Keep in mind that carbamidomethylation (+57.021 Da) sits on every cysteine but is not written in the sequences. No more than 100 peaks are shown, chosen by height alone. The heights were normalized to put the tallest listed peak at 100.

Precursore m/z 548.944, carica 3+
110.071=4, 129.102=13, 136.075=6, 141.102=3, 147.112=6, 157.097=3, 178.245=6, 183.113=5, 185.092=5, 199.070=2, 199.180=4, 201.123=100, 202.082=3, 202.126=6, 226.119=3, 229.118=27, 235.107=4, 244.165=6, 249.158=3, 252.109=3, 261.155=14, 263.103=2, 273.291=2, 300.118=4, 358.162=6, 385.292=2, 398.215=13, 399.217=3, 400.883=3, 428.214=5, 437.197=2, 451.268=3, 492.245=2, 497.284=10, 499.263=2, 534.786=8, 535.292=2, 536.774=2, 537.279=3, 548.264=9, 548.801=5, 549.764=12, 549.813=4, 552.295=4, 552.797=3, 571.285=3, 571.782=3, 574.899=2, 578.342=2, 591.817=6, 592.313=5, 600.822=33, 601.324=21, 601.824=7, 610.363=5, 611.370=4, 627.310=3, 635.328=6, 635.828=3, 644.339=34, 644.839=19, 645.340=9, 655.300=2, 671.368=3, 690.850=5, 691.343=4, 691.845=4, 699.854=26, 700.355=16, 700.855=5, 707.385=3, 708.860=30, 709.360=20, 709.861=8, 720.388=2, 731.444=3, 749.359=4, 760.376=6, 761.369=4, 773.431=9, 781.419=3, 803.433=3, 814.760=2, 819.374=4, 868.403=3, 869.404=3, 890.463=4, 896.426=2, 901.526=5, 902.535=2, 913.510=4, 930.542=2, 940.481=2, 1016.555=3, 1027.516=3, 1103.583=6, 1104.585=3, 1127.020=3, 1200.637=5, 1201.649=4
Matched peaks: [(147.112, "y1+"), (261.155, "y2+"), (398.215, "y3+"), (497.284, "y4+"), (610.363, "y5+"), (773.431, "y6+"), (901.526, "y7+"), (451.268, "y7++"), (1016.555, "y8+"), (1103.583, "y9+"), (552.295, "y9++"), (1200.637, "y10+"), (600.822, "y10++"), (644.339, "y11++"), (708.860, "y12++"), (229.118, "b2+"), (358.162, "b3+"), (129.102, "y1-H2O+"), (591.817, "y10-H2O++"), (635.328, "y11-H2O++"), (699.854, "y12-H2O++"), (201.123, "a2+"), (157.097, "internal SP-CO"), (185.092, "internal SP"), (252.109, "internal HN"), (300.118, "internal PSD"), (428.214, "internal PSDK"), (110.071, "imm H"), (136.075, "imm Y"), (202.126, "a2+ iso1"), (399.217, "y3+ iso1"), (552.797, "y9++ iso1"), (592.313, "y10-H2O++ iso1"), (601.324, "y10++ iso1"), (601.824, "y10++ iso2"), (611.370, "y5+ iso1"), (635.828, "y11-H2O++ iso1"), (644.839, "y11++ iso1"), (645.340, "y11++ iso2"), (700.355, "y12-H2O++ iso1"), (700.855, "y12-H2O++ iso2"), (709.360, "y12++ iso1"), (709.861, "y12++ iso2"), (902.535, "y7+ iso1"), (1104.585, "y9+ iso1"), (1201.649, "y10+ iso1")]
Peptide candidates:
1. DLESPSDKYLVHNK, 0.99
Molecular formula: C72H113N19O25
Calculated mass: 1643.8155 Da
Matched intensity: 73%
Backbone bonds with an ion: 12 of 13
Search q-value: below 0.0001
Observed mass: 1643.810 Da
Residues the ladder does not order: D1-L2

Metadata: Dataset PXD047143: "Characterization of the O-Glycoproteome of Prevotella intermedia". Origin (species): Prevotella intermedia ATCC 25611 = DSM 20706. Sample details: strain: ATCC 25611. Digestion of the proteins employed trypsin. Measured on Orbitrap Fusion Lumos.